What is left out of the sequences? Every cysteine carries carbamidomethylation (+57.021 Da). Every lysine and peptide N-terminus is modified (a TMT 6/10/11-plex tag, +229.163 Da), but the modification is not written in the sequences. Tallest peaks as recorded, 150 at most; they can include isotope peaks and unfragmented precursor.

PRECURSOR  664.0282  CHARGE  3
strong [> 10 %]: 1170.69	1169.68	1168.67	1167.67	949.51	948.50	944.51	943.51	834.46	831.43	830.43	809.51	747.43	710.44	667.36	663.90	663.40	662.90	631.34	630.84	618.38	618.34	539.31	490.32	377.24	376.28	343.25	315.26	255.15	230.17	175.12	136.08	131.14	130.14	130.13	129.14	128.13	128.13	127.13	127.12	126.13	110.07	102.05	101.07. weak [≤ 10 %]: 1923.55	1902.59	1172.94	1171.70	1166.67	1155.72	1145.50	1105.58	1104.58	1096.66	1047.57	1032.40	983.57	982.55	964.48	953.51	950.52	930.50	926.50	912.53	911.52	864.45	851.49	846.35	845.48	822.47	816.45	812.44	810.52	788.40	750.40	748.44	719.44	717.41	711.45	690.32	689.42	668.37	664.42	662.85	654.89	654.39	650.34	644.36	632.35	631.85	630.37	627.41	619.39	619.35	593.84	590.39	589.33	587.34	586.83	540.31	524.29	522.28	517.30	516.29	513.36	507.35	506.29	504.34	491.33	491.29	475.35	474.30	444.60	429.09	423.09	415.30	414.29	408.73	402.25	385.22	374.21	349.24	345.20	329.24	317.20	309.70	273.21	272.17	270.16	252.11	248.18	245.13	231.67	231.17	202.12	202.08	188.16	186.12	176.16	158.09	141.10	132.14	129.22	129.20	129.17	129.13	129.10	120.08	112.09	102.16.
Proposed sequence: FLQESNVLYQHNLR (confidence 99%)
Formula: C87[13C]4H141N24[15N]O25
Calculated monoisotopic mass: 1989.0635 Da
Matched intensity: 50%
Bond coverage: 12 of 13
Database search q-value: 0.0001
Protein: Signal transducer and activator of transcription 3 (Stat3, P52631)
Protein's organism: Rattus norvegicus
Observed mass: 1989.063 Da
Residues the ladder does not order: N12-L13
Fragment annotation:
101.07	imm. Q
102.05	imm. E
110.07	imm. H
112.09	imm. R-NH3
120.08	imm. F
126.13	reporter ion
127.12	reporter ion
127.13	reporter ion
128.13	reporter ion
128.13	reporter ion
129.13	reporter ion
129.14	reporter ion
130.13	reporter ion
130.14	reporter ion
131.14	reporter ion
132.14	reporter ion 13C
136.08	imm. Y
158.09	y1-NH3
175.12	y1
230.17	intact tag
231.17	intact tag 13C
270.16	y4++
349.24	a1
377.24	b1
385.22	y3-NH3
402.25	y3
490.32	b2
491.33	b2 13C
522.28	y4-NH3
539.31	y4
540.31	y4 13C
590.39	a3
618.38	b3
619.39	b3 13C
650.34	y5-NH3
667.36	y5
668.37	y5 13C
747.43	b4
748.44	b4 13C
830.43	y6
831.43	y6 13C
834.46	b5
943.51	y7
944.51	y7 13C
948.50	b6
949.51	b6 13C
1047.57	b7

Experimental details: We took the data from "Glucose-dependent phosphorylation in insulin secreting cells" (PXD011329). Sample source (organism): Rattus norvegicus. The sample: strain: INS-1E; material: cell lysate; medium: Krebs-Ringer bicarbonate HEPES buffer; multiplexed conditions: high glucose 16.7 mM and low glucose 2.5 mM at 5, 30 and 60 min. Digestion: trypsin. The data come from LTQ Orbitrap Elite.